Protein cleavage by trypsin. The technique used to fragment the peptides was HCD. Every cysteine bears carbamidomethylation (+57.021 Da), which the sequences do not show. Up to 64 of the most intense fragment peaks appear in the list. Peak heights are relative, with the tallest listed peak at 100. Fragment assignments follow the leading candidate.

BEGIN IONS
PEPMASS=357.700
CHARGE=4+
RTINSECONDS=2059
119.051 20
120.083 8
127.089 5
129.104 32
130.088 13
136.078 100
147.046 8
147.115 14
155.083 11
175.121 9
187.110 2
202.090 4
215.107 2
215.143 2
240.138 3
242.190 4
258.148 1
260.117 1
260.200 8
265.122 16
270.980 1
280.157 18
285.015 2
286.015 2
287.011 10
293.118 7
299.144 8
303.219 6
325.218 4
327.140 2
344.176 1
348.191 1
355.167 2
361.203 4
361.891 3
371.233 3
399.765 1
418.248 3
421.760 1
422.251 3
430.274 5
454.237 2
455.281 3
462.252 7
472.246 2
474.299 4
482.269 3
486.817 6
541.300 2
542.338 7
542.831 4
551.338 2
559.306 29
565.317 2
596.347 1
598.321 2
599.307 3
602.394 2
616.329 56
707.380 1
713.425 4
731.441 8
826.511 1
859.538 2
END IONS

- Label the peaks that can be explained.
  147.115 y1, 260.200 y2, 474.299 y4, 602.394 y5, 731.441 y6, 859.538 y7, 430.274 y7^2, 486.817 y8^2, 551.338 y9^2, 422.251 y10^3, 327.140 b2, 129.104 y1-H2O, 130.088 y1-NH3, 242.190 y2-H2O, 713.425 y6-H2O, 421.760 y7-NH3^2, 542.338 y9-H2O^2, 542.831 y9-NH3^2, 299.144 a2, 371.233 ELK internal, 472.246 EKDV internal, 136.078 imm(Y)

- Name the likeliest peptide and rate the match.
  YYELKEKDVLK
Conf.: 90%

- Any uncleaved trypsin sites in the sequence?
  2 found, after K5 and K7.

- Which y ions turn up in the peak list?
  y1, y2, y4, y5, y6, y7, y8, y9 and y10.